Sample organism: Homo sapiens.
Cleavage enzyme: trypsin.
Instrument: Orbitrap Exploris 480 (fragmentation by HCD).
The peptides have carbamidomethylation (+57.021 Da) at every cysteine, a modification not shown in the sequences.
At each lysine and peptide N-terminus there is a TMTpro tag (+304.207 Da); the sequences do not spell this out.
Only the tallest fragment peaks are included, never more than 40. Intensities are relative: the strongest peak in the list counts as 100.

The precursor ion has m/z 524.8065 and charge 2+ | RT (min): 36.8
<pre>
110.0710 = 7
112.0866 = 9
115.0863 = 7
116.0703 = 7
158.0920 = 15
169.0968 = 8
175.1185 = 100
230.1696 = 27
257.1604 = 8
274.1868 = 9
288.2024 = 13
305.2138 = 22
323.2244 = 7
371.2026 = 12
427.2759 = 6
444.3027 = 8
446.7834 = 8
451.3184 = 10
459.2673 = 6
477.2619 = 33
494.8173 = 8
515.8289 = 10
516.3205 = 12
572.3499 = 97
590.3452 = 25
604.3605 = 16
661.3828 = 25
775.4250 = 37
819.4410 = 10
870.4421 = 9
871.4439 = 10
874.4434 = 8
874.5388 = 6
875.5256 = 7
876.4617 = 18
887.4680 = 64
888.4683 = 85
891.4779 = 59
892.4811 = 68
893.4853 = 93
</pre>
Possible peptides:
1. GDLANVR	99%
Chemical formula: C38[13C]7H78N12[15N]2O14
Error: -1.2 ppm
Intensity explained: 40%
Cleavages seen: 5 of 6
Neutral mass: 1047.598 Da
Order taken from the database: G1-D2
Labelled peaks: 175.1185 [y1], 274.1868 [y2], 459.2673 [y4], 572.3499 [y5], 477.2619 [b2], 590.3452 [b3], 661.3828 [b4], 775.4250 [b5], 158.0920 [y1-NH3], 257.1604 [y2-NH3], 371.2026 [y3-NH3], 112.0866 [immonium R-NH3], 305.2138 [tag ion]